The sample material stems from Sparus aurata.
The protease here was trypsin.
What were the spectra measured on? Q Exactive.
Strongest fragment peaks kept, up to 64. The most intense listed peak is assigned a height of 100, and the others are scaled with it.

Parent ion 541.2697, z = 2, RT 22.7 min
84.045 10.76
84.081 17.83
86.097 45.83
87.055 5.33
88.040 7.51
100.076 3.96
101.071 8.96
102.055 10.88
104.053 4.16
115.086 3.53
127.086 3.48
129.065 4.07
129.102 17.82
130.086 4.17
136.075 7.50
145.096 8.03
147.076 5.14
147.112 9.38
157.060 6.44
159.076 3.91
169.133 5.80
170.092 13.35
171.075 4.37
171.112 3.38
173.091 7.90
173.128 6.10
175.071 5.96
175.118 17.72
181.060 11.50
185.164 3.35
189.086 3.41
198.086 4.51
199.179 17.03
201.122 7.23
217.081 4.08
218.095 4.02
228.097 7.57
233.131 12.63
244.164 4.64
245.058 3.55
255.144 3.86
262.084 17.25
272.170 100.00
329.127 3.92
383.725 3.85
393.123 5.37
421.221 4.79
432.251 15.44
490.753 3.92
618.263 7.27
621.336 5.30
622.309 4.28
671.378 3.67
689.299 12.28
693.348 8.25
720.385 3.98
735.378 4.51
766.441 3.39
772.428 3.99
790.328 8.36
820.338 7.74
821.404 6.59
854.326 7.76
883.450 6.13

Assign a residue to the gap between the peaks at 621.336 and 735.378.
Observed 114.042, residue mass 114.043, matched to asparagine (N).

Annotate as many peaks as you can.
y1 +R at 175.118; y3 +VM[Oxidation] at 421.221; y5 +SI at 621.336; y6 +N at 735.378; b2 +SS at 175.071; y6-CH4SO at 671.378; y7-CH4SO at 772.428; b2-H2O at 157.060; b3-H2O at 228.097; a2 at 147.076; imm. L/I at 86.097; imm. N at 87.055; imm. M at 104.053

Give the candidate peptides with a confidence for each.
1. SSATNSIVM[Oxidation]R: secure
Another precursor seems to contribute: NM[Oxidation]MAAC[Carbamidomethyl]DPR (2+), giving b2 at 262.084; y2 at 272.170; b3 at 393.123; y5 at 618.263; y6 at 689.299; y7 at 820.338